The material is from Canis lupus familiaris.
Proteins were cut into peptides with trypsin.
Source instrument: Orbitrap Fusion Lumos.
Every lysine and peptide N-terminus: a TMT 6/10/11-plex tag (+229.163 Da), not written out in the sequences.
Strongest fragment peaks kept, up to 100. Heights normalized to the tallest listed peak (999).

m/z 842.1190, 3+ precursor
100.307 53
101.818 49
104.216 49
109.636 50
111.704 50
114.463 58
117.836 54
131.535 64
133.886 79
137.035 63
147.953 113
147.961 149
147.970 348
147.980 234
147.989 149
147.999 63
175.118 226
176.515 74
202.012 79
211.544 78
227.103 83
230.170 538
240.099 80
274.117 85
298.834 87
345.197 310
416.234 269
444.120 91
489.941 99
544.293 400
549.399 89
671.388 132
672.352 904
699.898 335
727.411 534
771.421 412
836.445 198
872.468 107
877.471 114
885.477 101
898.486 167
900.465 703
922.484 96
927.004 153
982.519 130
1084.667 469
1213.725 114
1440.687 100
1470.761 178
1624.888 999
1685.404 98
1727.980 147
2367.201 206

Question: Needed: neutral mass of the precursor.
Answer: 2523.335 Da, i.e. (m/z − 1.00728) × 3.

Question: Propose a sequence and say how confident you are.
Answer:
1. DAQQVEPEGQEKPSPATVR (99%)

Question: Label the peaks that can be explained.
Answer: {"y1": 175.118, "y7": 727.411, "y8": 1084.667, "y10++": 671.388, "y11++": 699.898, "y13": 1624.888, "y14++": 877.471, "y15++": 927.004, "b1": 345.197, "b2": 416.234, "b3": 544.293, "b4": 672.352, "b5": 771.421, "b6": 900.465, "b11": 1440.687, "b14-H2O++": 982.519, "a6": 872.468, "precursor-NH3+++": 836.445, "int EP": 227.103, "int PEGQEK": 898.486, "tag ion": 230.170}

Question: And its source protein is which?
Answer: Proline rich coiled-coil 2C (PRRC2C, A0A8C0SKS8), residues 2090 to 2108.

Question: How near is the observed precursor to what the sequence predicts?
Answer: theoretical_mz=842.1184; error=+0.7 ppm.

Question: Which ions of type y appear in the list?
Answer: y1, y7, y8, y10, y11, y13, y14 and y15.